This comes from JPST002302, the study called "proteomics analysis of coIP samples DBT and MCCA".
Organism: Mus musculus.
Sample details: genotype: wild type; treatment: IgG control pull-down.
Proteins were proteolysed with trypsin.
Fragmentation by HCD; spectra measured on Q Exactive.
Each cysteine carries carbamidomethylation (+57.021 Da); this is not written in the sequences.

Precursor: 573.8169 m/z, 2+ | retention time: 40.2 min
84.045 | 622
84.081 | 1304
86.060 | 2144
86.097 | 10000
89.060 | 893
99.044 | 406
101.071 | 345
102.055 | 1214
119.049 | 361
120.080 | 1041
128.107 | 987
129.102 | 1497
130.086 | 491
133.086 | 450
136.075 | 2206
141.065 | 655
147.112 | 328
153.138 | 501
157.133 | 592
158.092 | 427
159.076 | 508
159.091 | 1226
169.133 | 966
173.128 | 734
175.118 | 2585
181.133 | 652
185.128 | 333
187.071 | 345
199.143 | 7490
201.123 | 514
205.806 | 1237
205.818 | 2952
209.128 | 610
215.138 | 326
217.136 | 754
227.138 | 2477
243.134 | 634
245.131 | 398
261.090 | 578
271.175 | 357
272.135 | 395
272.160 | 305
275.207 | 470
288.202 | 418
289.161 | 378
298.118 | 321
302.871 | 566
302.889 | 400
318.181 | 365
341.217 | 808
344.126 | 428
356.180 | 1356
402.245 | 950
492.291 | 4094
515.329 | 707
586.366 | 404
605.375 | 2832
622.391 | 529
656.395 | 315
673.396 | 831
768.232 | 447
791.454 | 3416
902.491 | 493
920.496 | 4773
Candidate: [Acetyl]-ALEWLGFIR (0.80); or other (0.20)
Observed mass: 1145.619 Da
Matched peaks: y1 = 175.12, y2 = 288.20, y4 = 492.29, y5 = 605.38, y6 = 791.45, y7 = 920.50, b2 = 227.14, b3 = 356.18, y1-NH3 = 158.09, y2-NH3 = 271.18, y7-H2O = 902.49, b2-H2O = 209.13, a1 = 86.06, a2 = 199.14, int(LE-CO) = 215.14, int(LE) = 243.13, int(LGF) = 318.18, imm. E-H2O = 84.05, imm. L/I = 86.10, imm. E = 102.06, imm. F = 120.08, imm. W = 159.09